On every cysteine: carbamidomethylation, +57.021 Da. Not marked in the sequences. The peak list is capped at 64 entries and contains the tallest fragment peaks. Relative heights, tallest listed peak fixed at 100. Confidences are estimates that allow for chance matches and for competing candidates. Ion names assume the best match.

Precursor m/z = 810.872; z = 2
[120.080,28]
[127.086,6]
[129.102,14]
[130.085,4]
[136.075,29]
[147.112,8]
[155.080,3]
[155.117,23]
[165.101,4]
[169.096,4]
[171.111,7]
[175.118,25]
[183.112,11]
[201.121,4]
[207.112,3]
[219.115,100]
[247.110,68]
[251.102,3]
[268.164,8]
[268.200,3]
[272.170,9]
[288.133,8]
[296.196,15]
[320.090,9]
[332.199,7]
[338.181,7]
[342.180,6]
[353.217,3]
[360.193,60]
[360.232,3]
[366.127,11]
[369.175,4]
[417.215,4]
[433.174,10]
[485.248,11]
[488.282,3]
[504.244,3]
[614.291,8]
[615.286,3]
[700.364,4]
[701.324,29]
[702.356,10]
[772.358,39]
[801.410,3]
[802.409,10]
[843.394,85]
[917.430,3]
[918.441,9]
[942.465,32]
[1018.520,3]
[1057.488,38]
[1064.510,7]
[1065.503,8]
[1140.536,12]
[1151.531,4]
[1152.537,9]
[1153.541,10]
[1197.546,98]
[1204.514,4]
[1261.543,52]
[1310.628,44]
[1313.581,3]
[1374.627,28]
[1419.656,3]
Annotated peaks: 175.12: y1; 338.18: y2; 485.25: y3; 614.29: y4; 701.32: y5; 772.36: y6; 843.39: y7; 942.47: y8; 1057.49: y9; 1204.51: y10; 1261.54: y11; 1374.63: y12; 247.11: b2; 360.19: b3; 417.22: b4; 1197.55: y11-CH4SO; 1310.63: y12-CH4SO; 183.11: b2-CH4SO; 296.20: b3-CH4SO; 342.18: b3-H2O; 353.22: b4-CH4SO; 219.12: a2; 332.20: a3; 171.11: IG internal; 320.09: GM(ox)D internal; 433.17: IGM(ox)D internal; 120.08: imm. F; 136.08: imm. Y
Best candidate: M(ox)VIGM(ox)DVAASEFYR (prob. 99%)
Mods: oxidation on M1 and oxidation on M5
Chemical formula: C70H109N17O23S2
Monoisotopic mass: 1619.7324 Da
Cleavages seen: 12 of 13
Protein match: Gamma-enolase (Eno2, P17183)
Protein's organism: Mus musculus
Residues the ladder does not order: M1-V2

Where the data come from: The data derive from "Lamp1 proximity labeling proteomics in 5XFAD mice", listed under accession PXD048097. Source species: Mus musculus. Experimental condition: treatment: proximity labeling with Lamp1 bait. enzyme=trypsin. The instrument in this experiment was Q Exactive; ions were fragmented by HCD.